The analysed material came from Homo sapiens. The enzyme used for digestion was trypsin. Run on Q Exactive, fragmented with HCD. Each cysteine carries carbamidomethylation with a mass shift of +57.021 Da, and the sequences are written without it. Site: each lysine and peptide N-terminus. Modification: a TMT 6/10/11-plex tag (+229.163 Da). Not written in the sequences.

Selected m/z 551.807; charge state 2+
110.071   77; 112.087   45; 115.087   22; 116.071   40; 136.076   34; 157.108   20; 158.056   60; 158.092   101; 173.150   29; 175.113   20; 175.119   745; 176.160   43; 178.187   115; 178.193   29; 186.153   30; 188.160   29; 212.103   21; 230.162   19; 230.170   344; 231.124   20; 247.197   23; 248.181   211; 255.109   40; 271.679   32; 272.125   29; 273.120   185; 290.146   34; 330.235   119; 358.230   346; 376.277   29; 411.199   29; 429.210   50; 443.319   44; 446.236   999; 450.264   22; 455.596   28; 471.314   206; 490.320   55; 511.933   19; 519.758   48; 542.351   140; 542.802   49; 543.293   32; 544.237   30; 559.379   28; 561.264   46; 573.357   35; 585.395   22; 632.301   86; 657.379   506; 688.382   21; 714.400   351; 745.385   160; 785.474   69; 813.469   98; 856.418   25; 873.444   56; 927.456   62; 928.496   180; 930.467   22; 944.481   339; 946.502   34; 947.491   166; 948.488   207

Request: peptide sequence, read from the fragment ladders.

The precursor at m/z 551.807, charge 2+, has a neutral mass of 1101.599 Da.

The y-ion series, read from the C-terminus, with a start of 19.018 (water plus a proton):
y1 175.119: +156.101 = R
y2 290.146: +115.027 = D
y ion 446.236: +156.090 = a gap that may be R, or G + V (this step gives no order)
y ion 561.264: +115.028 = tentatively D
y ion 632.301: +71.037 = A
y ion 745.385: +113.084 = L/I
Going from the last y ion to the whole peptide (MH+): 357.22 = Q with the terminal +229.16

b fragments, read from the N-terminus, starting with one proton (1.007):
b1 358.230: +357.223 = Q with the terminal +229.16
b2 471.314: +113.084 = L/I
b3 542.351: +71.037 = A
b4 657.379: +115.028 = tentatively D
b5 714.400: +57.021 = G
b6 813.469: +99.069 = V
b7 928.496: +115.027 = D
Taking water and the last b ion from MH+ leaves 156.10 = R

The steps fix QLA<gap 115.028>GVDR, where a mass stands for residues that they leave open. L = Leu or Ile.

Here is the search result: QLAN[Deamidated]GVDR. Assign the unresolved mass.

Gap 115.028 -> N[Deamidated] (115.027)
Calculated mass 1101.598 Da; observed 1101.599 Da.

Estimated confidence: 99%
Annotated peaks:
y1: 175.119
y2: 290.146
y4: 446.236
y5: 561.264
y6: 632.301
y7: 745.385
b1: 358.230
b2: 471.314
b3: 542.351
b4: 657.379
b5: 714.400
b6: 813.469
b7: 928.496
y1-H2O: 157.108
y1-NH3: 158.092
y2-NH3: 273.120
y4-NH3: 429.210
y5-NH3: 544.237
a1: 330.235
a2: 443.319
a6: 785.474
precursor-H2O 2+: 542.802
precursor-NH3 2+: 543.293
int. N[Deamidated]GV: 272.125
R-NH3 immonium: 112.087
cleaved tag: 230.170